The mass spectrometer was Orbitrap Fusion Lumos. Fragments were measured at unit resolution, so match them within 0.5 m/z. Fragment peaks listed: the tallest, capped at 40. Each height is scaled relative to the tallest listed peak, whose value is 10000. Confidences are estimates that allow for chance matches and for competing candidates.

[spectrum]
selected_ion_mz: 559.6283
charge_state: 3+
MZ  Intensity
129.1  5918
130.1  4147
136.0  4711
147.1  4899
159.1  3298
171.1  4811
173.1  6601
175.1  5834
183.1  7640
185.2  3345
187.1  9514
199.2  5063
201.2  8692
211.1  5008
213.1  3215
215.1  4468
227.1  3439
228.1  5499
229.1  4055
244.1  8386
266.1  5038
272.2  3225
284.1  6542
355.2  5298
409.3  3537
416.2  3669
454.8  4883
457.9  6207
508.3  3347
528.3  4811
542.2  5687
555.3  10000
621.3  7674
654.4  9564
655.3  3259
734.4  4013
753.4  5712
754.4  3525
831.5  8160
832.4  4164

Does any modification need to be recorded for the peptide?
Yes, record oxidation on M5.

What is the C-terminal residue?
K, that is, lysine.

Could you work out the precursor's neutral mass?
Computed: 1675.863 Da. Method: (m/z − 1.00728) × 3.

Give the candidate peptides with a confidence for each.
- INFDM[Oxidation]SSLVVSLAHK - 99%

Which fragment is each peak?
y5 (555.3); y6 (654.4); y2 (284.1); y1-H2O (129.1); y7 (753.4); b2 (228.1); y3 (355.2); y2-H2O (266.1); y1 (147.1); y7+i (754.4); y6+i (655.3)